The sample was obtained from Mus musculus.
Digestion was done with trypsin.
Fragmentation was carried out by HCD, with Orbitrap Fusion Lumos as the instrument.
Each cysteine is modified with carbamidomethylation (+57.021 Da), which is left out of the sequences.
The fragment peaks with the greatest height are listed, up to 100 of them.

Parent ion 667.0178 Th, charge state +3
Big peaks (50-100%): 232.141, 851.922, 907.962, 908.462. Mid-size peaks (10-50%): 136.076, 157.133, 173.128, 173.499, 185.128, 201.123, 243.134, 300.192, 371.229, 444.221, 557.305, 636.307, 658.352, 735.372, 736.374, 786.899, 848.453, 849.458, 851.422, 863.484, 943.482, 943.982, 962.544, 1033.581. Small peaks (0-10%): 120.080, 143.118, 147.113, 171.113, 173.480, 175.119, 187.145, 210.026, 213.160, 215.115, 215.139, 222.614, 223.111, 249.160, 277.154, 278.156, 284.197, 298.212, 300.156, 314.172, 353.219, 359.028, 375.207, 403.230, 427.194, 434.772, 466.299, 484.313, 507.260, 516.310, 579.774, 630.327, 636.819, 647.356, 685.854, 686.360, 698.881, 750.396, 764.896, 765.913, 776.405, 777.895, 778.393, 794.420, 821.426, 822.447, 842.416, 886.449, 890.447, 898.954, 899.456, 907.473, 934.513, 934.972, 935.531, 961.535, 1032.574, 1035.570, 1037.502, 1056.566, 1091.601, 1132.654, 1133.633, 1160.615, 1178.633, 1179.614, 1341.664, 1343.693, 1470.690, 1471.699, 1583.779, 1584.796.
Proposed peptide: no reliable match